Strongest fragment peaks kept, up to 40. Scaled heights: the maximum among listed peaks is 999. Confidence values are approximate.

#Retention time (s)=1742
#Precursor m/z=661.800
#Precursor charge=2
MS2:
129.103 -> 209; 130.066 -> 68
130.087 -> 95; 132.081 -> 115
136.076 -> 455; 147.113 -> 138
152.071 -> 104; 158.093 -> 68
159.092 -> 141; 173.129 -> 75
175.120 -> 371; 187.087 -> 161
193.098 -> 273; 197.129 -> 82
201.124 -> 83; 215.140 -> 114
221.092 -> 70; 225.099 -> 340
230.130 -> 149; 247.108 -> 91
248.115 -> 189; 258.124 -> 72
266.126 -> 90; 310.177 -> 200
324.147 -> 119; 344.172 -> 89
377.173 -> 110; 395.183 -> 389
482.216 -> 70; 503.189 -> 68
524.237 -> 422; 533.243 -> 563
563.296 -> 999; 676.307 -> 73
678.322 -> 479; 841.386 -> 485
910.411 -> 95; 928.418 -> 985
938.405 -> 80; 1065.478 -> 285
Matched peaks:
m/z 175.120: y1 +R
m/z 563.296: y4 +TTW
m/z 678.322: y5 +N[Deamidated]
m/z 841.386: y6 +Y
m/z 928.418: y7 +S
m/z 1065.478: y8 +H
m/z 533.243: y8^2
m/z 258.124: b2 +AW
m/z 395.183: b3 +H
m/z 482.216: b4 +S
m/z 158.093: y1-NH3
m/z 344.172: y2-NH3
m/z 910.411: y7-H2O
m/z 524.237: y8-H2O^2
m/z 377.173: b3-H2O
m/z 230.130: a2
m/z 225.099: HS internal
m/z 324.147: WH internal
m/z 503.189: HSYN[Deamidated] internal
m/z 136.076: Imm-Y
m/z 159.092: Imm-W
Peptide call: AWHSYN[Deamidated]TTWR
How sure: 99%
Mods: deamidation on N6
Chemical formula: C61H79N17O17
Cleavages seen: 6 of 9
Protein match: Lactase-like protein (LCTL, Q6UWM7)

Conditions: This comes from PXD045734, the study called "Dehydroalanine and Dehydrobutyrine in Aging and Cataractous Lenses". Sample from Homo sapiens. Experimental condition: material: lens fiber cells; extract: urea-insoluble fraction. Enzyme used for proteolysis: trypsin. Fragmentation: HCD; instrument: Q Exactive.